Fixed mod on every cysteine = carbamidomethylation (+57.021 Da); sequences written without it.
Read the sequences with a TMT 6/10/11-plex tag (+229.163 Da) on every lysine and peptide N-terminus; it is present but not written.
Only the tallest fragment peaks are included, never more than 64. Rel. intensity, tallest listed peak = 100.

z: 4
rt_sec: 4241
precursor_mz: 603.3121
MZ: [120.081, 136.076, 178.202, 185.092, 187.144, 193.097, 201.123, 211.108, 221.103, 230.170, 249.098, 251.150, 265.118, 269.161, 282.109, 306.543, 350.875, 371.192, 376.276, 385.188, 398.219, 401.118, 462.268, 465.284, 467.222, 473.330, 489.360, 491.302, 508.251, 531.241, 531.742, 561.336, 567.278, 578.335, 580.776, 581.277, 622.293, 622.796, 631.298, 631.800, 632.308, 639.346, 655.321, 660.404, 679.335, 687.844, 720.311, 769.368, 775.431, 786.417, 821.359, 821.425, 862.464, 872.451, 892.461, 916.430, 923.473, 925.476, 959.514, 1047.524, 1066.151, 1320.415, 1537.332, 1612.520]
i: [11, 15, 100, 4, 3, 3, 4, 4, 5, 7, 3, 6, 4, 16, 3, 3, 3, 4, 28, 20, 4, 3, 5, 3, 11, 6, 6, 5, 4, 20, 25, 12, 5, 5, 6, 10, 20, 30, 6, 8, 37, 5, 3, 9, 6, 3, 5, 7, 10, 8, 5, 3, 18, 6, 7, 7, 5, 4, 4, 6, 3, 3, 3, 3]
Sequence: ESGEHYEVTLLHFLQEHL
Estimated confidence: 0.99
Modified residues: only the fixed ones
Elemental formula: C107[13C]4H165N26[15N]O33
Theoretical neutral mass: 2409.2168 Da
Explained intensity: 44%
Bonds covered: 10 of 17
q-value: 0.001
Organism: Mus musculus
Neutral mass: 2409.219 Da
Order taken from the database: E1-E4, Y6-E7, L14-E16, H17-L18
Assigned peaks: immonium F 120.081; immonium Y 136.076; intact tag 230.170; y2-H2O 251.150; y2 269.161; internal LQE 371.192; b5++ 385.188; internal LHF 398.219; internal TLLH 465.284; y4-H2O 508.251; b7++ 531.241; b7++ 13C 531.742; b8++ 580.776; b9-H2O++ 622.293; b9-H2O++ 13C 622.796; b9++ 631.298; b9++ 13C 631.800; b4 632.308; y5 639.346; b10++ 687.844; b5 769.368; y6 786.417; y7 923.473

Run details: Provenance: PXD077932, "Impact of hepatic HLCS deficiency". Sample source (organism): Mus musculus. Protein cleavage by trypsin. Instrument: Orbitrap Fusion Lumos; fragmentation: HCD.